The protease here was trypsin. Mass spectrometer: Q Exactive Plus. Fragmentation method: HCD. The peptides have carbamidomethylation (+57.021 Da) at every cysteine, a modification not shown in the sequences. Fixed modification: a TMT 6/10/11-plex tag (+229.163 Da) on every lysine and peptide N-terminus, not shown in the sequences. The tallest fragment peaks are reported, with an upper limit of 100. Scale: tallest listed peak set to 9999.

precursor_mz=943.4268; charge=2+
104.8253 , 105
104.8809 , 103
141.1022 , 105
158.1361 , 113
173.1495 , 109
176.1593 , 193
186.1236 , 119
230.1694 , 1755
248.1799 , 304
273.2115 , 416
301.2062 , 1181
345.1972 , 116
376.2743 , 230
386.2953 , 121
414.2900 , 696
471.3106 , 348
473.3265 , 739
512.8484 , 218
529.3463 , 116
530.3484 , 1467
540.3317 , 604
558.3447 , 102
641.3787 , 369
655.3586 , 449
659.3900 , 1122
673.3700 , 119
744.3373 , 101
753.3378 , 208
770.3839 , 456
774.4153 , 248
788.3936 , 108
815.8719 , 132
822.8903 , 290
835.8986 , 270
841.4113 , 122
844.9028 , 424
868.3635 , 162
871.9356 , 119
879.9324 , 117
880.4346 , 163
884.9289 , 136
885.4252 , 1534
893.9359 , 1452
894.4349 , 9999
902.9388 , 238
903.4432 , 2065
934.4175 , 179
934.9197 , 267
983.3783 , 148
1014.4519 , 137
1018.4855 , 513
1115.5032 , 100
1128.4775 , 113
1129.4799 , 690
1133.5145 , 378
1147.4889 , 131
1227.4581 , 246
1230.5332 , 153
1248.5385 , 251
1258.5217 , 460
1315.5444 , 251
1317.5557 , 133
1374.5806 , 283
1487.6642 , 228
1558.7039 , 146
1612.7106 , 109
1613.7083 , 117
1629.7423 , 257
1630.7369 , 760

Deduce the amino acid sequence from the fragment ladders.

Charge 2+ and m/z 943.4268 put the neutral mass of the precursor at 1884.839 Da.

Reading the y ions from the C-terminus, with water plus a proton (19.018) as the start:
y1 376.2743: +357.2565 = K(+229.16)
y2 473.3265: +97.0522 = P
y3 530.3484: +57.0219 = G
y4 659.3900: +129.0416 = E
y5 774.4153: +115.0253 = D
y7 1018.4855: +244.0702 = a gap that may be D + E, or M(+15.99) + P (this step gives no order)
y8 1133.5145: +115.0290 = D
y9 1248.5385: +115.0240 = D
How far from the last y ion to MH+? 637.31 = a gap, left open

Stepping through the b ions from the N-terminus, beginning from a proton (1.007):
b1 301.2062: +300.1989 = A with the terminal +229.16
b2 414.2900: +113.0838 = L/I
b3 471.3106: +57.0206 = G
b? 753.3378: +282.0272 = a gap, left open
b? 868.3635: +115.0257 = D
b? 1227.4581: +359.0946 = a gap, left open

From b 471.3106, y 1248.5385 and the neutral mass: 167.00 = S(+79.97)

Together the steps give ALGS[Phospho]DD[244.0702]DEGPK, with each open stretch written as its mass. L = Leu or Ile.

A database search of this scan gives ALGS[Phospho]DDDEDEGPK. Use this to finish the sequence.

244.0702: DE, 244.070 by calculation
Its calculated mass is 1884.840 Da, and the precursor gives 1884.839.

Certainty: 99%
Assignments: tag ion 230.1694, a1 273.2115, b1 301.2062, y1 376.2743, a2 386.2953, b2 414.2900, b3 471.3106, y2 473.3265, y3 530.3484, b4-H3PO4 540.3317, y4-H2O 641.3787, b5-H3PO4 655.3586, y4 659.3900, y12-H3PO4(2+) 744.3373, b5 753.3378, b6-H3PO4 770.3839, y5 774.4153, b6 868.3635, prec-H3PO4(2+) 894.4349, prec-H2O(2+) 934.4175, prec-H2O(2+) iso1 934.9197, b8-H3PO4 1014.4519, y7 1018.4855, y8-H2O 1115.5032, b9-H3PO4 1129.4799, y8 1133.5145, b9 1227.4581, y9-H2O 1230.5332, y9 1248.5385, b10-H3PO4 1258.5217, b11-H3PO4 1315.5444, y10-H3PO4 1317.5557, y11-H3PO4 1374.5806, y12-H3PO4 1487.6642